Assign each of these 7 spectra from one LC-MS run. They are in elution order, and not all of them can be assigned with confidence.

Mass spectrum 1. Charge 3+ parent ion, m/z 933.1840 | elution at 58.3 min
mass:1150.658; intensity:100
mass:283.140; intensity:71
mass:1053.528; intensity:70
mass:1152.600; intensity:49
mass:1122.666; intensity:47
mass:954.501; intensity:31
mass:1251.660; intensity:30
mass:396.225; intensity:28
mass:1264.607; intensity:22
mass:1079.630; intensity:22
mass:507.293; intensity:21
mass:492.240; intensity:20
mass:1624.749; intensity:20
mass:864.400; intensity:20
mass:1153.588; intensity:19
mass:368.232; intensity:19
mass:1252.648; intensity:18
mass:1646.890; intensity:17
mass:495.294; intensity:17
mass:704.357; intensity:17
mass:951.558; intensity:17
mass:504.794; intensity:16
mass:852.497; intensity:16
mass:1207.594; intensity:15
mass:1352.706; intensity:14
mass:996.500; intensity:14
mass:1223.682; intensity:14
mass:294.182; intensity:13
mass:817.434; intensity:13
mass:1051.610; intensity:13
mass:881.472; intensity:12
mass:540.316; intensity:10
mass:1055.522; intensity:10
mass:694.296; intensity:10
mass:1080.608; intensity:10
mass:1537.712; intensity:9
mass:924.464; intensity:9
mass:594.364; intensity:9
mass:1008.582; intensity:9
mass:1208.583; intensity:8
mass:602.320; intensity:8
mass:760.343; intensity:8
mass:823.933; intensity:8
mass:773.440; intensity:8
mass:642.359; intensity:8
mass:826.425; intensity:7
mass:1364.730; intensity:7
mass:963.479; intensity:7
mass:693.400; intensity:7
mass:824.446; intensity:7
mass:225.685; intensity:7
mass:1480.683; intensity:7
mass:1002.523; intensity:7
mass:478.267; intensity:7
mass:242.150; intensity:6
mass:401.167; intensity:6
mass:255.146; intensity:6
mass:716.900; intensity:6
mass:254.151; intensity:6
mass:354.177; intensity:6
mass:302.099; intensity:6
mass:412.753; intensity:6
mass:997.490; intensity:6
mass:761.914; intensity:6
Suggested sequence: IGDRISPLVGAAPGQIVVGDSTSVNVFK as its M+1 isotope
Estimated probability: 99%
Fragment ions: 1150.658 b12, 283.140 int PGQ, 1053.528 y10, 1152.600 y11, 1122.666 a12, 1251.660 y12, 396.225 int PGQI, 1079.630 b11, 507.293 y4, 1646.890 y16, 495.294 int PGQIV, 951.558 b9, 504.794 b10++, 852.497 b8, 996.500 y9, 294.182 y2, 881.472 y8, 540.316 b11++, 594.364 int PGQIVV, 1008.582 b10, 823.933 y16++, 773.440 b16++, 642.359 b6, 1364.730 y13, 693.400 y6, 242.150 int QI, 716.900 b15++, 254.151 y4++, 354.177 int APGQ

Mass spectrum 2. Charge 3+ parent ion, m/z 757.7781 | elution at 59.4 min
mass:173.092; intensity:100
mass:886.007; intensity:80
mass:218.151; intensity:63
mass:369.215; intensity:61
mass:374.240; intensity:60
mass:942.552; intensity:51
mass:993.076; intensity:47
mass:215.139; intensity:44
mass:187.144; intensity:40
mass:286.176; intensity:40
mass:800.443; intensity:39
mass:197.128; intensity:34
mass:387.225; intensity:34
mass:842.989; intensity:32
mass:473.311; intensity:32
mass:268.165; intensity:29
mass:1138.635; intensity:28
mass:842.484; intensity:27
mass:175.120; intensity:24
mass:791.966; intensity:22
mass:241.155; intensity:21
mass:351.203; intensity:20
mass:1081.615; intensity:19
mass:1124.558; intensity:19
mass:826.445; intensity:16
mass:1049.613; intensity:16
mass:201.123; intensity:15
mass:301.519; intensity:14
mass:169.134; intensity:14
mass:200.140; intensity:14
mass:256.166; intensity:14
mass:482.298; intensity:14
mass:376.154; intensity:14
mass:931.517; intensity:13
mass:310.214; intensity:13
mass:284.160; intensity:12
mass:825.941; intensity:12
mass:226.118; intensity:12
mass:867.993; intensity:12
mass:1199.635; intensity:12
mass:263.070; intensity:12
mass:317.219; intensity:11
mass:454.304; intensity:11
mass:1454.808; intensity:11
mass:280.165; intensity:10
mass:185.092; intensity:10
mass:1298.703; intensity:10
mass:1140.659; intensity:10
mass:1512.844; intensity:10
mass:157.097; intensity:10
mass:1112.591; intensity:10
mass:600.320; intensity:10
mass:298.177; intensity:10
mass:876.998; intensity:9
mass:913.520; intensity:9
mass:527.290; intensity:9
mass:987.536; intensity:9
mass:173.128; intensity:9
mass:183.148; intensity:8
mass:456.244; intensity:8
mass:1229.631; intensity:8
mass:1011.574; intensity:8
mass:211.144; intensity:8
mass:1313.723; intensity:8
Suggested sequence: TALTLSTAGAATLRADALVVGVAK as its M+1 isotope
Estimated probability: 90%
Protein: Probable cytosol aminopeptidase (pepA, A0ABY6I793)
Fragment ions: 173.092 b2, 886.007 y19++, 218.151 y2, 369.215 b4-H2O, 374.240 y4, 942.552 y10, 993.076 y21++, 215.139 int LT, 187.144 int LT-CO, 286.176 b3, 197.128 int LT-H2O, 387.225 b4, 842.989 y18++ M+1, 473.311 y5, 268.165 b3-H2O, 842.484 y18++, 791.966 y17++, 1049.613 y22++, 201.123 y2-NH3, 200.140 y2-H2O, 256.166 int VVG, 482.298 b5-H2O, 317.219 y3, 157.097 int VG, 876.998 y19-H2O++

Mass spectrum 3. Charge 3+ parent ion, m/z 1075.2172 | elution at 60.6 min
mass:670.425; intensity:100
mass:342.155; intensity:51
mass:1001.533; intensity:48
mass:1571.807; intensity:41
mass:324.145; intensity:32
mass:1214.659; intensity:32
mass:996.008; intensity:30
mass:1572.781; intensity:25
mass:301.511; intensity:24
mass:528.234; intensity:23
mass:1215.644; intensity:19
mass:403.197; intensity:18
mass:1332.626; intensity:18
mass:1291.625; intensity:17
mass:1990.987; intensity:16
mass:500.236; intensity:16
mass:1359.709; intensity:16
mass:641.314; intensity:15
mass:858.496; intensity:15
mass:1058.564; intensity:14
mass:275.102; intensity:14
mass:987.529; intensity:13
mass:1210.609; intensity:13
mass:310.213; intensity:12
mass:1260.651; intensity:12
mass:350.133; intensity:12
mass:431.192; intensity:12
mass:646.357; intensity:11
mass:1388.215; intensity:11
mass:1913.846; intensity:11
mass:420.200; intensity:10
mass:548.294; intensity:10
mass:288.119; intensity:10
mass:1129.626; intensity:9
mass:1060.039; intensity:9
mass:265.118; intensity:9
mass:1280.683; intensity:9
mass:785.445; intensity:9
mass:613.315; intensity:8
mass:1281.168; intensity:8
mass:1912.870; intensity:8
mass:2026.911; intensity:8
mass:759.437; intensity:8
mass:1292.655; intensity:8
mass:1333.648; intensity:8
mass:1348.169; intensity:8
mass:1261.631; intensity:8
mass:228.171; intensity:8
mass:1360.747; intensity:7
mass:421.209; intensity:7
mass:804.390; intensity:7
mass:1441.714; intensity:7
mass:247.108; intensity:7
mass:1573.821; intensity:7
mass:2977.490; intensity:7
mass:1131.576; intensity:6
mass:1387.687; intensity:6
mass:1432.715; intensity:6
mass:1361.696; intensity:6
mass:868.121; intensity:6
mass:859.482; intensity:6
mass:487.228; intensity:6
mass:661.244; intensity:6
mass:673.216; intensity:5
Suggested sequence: EYGVSQMPIVKPGAGHPDVMAAEVIGSVVER as its M+1 isotope
Estimated probability: 55%
Next best: EYGVSQ(deam)MPIVKPGAGHPDVMAAEVIGSVVER - 30%
Deamidation and a 13C precursor both add about 1 Da.
Protein: Cystathionine beta-synthase (OGH68_14155, A0ABY6I955)
Fragment ions for the leading candidate: 1571.807 y15, 1214.659 y24++, 996.008 y20++, 1990.987 y20, 1359.709 y13, 858.496 y8, 1058.564 y10, 275.102 b2-H2O, 987.529 y9, 310.213 int PIV, 1260.651 y12, 350.133 b3, 431.192 b4-H2O, 646.357 y6, 1129.626 y11, 1060.039 y21++, 265.118 a2, 759.437 y7, 1387.687 y27++

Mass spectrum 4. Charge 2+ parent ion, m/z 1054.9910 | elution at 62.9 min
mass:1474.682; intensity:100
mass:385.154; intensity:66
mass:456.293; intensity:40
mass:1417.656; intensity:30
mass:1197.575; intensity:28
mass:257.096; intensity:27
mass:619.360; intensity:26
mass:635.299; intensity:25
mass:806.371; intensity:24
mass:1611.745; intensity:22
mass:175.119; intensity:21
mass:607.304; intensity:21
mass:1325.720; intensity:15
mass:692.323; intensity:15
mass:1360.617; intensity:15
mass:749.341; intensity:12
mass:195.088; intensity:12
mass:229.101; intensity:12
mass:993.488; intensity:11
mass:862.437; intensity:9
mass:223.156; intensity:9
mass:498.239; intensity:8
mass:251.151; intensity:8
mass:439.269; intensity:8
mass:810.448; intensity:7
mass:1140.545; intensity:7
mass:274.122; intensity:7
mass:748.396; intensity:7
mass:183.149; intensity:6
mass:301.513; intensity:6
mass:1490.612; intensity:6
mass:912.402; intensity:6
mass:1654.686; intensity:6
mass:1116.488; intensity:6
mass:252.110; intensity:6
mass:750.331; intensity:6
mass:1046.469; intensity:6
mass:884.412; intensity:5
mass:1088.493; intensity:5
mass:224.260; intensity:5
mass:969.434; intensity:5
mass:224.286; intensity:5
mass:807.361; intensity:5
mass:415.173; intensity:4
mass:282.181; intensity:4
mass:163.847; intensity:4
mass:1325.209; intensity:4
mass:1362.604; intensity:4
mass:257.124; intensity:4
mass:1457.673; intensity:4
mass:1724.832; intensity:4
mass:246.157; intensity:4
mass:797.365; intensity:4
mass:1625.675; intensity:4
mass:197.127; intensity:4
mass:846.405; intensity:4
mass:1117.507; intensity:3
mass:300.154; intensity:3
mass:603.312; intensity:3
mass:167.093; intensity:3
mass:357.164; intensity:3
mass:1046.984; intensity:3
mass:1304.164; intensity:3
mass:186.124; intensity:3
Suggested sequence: C(pyrocam)LQLHGGYGFMNEYPIAR
Estimated probability: 75%
Next best: anything else - 25%
Fragment ions: 1474.682 y13, 385.154 b3, 456.293 y4, 1417.656 y12, 1197.575 y10, 257.096 b2, 619.360 y5, 635.299 b5, 806.371 y14++, 1611.745 y14, 175.119 y1, 607.304 a5, 692.323 b6, 1360.617 y11, 749.341 b7, 195.088 int HG, 229.101 a2, 993.488 y8, 862.437 y7, 223.156 int LH-CO, 498.239 b4, 251.151 int LH, 439.269 y4-NH3, 1140.545 y9, 748.396 y6, 1490.612 b13, 912.402 b8, 1116.488 b10, 252.110 int HGG, 1046.469 parent-NH3++, 884.412 a8, 1088.493 a10, 969.434 b9, 415.173 int HGGY, 282.181 int PIA, 1457.673 y13-NH3, 1724.832 y15, 246.157 y2, 797.365 y14-H2O++, 167.093 int HG-CO, 357.164 a3

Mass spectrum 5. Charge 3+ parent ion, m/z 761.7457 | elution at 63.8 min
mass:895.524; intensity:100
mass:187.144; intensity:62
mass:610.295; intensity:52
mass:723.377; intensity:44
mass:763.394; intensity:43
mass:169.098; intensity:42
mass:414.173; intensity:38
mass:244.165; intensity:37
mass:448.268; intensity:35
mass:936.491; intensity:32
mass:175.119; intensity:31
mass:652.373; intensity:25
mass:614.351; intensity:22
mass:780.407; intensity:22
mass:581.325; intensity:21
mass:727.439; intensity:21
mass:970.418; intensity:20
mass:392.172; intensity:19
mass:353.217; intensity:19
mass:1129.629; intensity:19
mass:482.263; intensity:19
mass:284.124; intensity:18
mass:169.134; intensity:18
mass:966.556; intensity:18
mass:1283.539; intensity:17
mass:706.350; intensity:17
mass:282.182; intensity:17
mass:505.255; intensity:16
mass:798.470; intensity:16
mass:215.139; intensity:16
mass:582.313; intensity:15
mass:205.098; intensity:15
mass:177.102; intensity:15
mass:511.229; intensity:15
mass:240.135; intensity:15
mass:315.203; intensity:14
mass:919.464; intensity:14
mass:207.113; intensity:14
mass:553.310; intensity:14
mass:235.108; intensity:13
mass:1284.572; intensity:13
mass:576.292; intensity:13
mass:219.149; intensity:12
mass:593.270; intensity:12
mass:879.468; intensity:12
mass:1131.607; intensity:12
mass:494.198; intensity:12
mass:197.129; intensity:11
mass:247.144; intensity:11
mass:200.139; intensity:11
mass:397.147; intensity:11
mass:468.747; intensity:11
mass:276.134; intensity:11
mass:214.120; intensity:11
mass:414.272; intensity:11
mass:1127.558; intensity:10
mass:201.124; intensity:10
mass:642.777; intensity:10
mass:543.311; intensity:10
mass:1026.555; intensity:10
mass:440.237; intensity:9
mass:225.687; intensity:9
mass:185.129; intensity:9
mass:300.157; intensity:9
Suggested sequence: (cam)-AGNNPVIGVGFAYAPAIAEVAPK
Estimated probability: 70%
Next best: anything else - 30%
Fragment ions: 895.524 y9, 610.295 b6, 723.377 b7, 169.098 int AP, 414.173 b4, 244.165 y2, 448.268 y9++, 936.491 b10, 614.351 y6, 780.407 b8, 581.325 int PAIAEV, 727.439 y7, 353.217 int APAI, 1129.629 y11, 482.263 int PAIAE, 169.134 int PV-CO, 966.556 y10, 706.350 b7-NH3, 282.182 int PAI, 798.470 y8, 205.098 int GF, 177.102 int GF-CO, 511.229 b5, 240.135 int APA, 315.203 y3, 919.464 b10-NH3, 207.113 int AY-CO, 235.108 int AY, 593.270 b6-NH3, 879.468 b9, 494.198 b5-NH3, 197.129 int PV, 397.147 b4-NH3, 276.134 int GFA, 214.120 int GVG, 414.272 y4, 543.311 y5, 185.129 int AI, 300.157 int AEV

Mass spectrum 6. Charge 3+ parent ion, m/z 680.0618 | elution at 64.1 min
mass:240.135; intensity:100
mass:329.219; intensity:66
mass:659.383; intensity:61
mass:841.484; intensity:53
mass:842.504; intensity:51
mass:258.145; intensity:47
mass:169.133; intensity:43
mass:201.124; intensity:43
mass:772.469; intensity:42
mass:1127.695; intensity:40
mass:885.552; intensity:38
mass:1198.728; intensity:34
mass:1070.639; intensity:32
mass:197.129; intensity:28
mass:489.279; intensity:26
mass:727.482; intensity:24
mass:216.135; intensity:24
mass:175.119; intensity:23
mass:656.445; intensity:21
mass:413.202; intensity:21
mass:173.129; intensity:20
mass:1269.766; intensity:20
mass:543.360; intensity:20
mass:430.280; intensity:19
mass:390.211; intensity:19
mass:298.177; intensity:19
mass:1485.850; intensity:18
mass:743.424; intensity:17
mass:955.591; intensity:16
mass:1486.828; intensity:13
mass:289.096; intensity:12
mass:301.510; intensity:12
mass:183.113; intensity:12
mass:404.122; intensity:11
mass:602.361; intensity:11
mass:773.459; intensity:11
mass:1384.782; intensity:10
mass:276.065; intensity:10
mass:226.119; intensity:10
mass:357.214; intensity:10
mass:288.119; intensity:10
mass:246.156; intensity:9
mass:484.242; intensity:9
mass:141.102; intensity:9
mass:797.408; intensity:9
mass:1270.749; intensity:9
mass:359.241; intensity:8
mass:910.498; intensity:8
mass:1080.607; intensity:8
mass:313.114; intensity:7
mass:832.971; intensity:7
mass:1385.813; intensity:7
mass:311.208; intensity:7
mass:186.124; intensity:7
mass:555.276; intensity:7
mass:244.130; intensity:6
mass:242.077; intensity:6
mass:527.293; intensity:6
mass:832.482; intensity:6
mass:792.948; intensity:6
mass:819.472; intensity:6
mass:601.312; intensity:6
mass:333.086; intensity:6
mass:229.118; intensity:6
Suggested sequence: ISGVPVTDAAGK(cam)LLGIVTNR
Estimated probability: 75%
Next best: anything else - 25%
Fragment ions: 240.135 b3-H2O, 329.219 a4, 659.383 y6, 841.484 y16++, 258.145 b3, 169.133 int VP-CO, 201.124 b2, 772.469 y7, 1127.695 y10, 885.552 y8, 1198.728 y11, 197.129 int VP, 489.279 y4, 175.119 y1, 413.202 int PVTD, 173.129 a2, 1269.766 y12, 390.211 y3, 298.177 int PVT, 1485.850 y14, 743.424 y14++, 183.113 b2-H2O, 602.361 y5, 1384.782 y13, 226.119 int SGV-H2O, 357.214 b4, 288.119 int TDA, 484.242 int PVTDA, 832.971 y16-NH3++, 555.276 int PVTDAA, 244.130 int SGV, 832.482 y16-H2O++

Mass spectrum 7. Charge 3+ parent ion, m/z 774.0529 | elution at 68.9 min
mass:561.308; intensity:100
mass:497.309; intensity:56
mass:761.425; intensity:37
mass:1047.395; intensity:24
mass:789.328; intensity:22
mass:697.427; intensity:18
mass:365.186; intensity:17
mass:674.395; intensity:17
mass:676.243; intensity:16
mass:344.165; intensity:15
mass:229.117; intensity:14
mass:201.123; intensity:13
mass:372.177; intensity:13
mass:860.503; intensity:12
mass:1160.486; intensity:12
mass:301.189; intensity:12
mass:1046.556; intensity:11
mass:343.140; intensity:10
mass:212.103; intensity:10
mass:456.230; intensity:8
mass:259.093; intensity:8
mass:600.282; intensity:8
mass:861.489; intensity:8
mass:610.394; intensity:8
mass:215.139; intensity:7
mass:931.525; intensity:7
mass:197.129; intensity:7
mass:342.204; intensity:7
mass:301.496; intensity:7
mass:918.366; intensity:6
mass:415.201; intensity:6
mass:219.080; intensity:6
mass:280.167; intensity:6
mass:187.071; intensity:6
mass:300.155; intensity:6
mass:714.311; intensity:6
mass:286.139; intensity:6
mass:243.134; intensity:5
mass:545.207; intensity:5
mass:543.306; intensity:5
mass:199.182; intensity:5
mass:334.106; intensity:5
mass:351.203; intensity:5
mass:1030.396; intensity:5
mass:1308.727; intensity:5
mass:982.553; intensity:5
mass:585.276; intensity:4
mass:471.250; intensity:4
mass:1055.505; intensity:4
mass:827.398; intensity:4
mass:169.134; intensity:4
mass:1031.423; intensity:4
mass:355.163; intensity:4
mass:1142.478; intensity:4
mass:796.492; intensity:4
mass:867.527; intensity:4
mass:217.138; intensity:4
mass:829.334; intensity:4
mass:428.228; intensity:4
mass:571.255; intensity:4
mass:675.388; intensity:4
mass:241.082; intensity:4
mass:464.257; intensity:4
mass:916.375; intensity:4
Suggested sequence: MSDPNMIEEIIDAVSIPVM(ox)AK as its M+1 isotope
Estimated probability: 99%
Protein: Pyridoxal 5'-phosphate synthase subunit PdxS (pdxS, A0ABY6I5F9)
Fragment ions: 561.308 y5, 497.309 y5-CH4SO, 761.425 y7, 1047.395 b9, 789.328 b7, 697.427 y7-CH4SO, 365.186 y3, 674.395 y6, 676.243 b6, 344.165 int PVM(ox), 229.117 int ID, 201.123 y2-NH3, 372.177 int IEE, 860.503 y8, 1160.486 b10, 301.189 y3-CH4SO, 1046.556 y10, 212.103 int PN, 456.230 int PNMI, 259.093 int EE, 610.394 y6-CH4SO, 215.139 int IE-CO, 931.525 y9, 197.129 int PV, 342.204 int IID, 918.366 b8, 415.201 int PVM(ox)A, 219.080 b2, 187.071 int DA, 300.155 int IDA, 714.311 int PNMIEE, 286.139 int DAV, 243.134 int IE, 545.207 b5, 334.106 b3, 1030.396 b9-NH3, 982.553 y10-CH4SO, 169.134 int PV-CO, 1142.478 b10-H2O, 796.492 y8-CH4SO, 867.527 y9-CH4SO, 241.082 int EE-H2O, 464.257 y4

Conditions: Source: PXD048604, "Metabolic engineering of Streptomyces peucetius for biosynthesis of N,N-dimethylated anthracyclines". The sample analysed here came from Streptomyces peucetius subsp. caesius. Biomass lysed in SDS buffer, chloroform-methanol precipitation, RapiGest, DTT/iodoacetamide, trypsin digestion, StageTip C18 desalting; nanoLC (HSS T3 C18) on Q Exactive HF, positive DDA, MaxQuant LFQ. The proteins were cleaved with trypsin. Fragmentation by HCD; spectra measured on Q Exactive HF.